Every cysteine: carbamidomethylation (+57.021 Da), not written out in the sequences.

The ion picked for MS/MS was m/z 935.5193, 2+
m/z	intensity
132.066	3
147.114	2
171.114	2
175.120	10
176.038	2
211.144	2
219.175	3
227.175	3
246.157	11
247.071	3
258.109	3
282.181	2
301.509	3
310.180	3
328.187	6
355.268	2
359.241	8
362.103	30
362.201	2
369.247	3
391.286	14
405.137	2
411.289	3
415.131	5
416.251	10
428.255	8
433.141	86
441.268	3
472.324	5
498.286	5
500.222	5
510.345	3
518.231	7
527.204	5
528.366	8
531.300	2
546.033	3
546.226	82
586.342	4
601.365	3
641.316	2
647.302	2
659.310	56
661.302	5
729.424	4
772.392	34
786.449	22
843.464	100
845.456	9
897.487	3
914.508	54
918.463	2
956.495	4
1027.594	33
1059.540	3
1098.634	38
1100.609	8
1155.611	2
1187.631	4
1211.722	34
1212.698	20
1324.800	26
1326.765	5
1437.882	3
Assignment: [Formyl]-M[Oxidation]ADAIILAIAGGQELLAR
Probability: 90%
Formula: C81H140N22O26S | Calculated mass: 1869.0030 Da | Explained intensity: 79% | From protein: Protein transport protein Sec31A (SEC31A, O94979) | Taxon: Homo sapiens | Stretches of unproven order: none
Marked peaks: y1 = 175.120, y2 = 246.157, y3 = 359.241, y4 = 472.324, y5 = 601.365, y6 = 729.424, y7 = 786.449, y8 = 843.464, y9 = 914.508, y10 = 1027.594, y11 = 1098.634, y12 = 1211.722, y13 = 1324.800, y14 = 1437.882, b1 = 176.038, b2 = 247.071, b3 = 362.103, b4 = 433.141, b5 = 546.226, b6 = 659.310, b7 = 772.392, y9-NH3 = 897.487, b4-H2O = 415.131, a5 = 518.231, II internal = 227.175, QE internal = 258.109

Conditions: The sample was obtained from Homo sapiens. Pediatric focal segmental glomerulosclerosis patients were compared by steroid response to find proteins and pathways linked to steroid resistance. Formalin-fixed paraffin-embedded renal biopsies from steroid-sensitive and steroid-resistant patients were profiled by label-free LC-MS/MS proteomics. The proteins were cleaved with trypsin. Fragmentation was carried out by HCD, with Q Exactive HF as the instrument.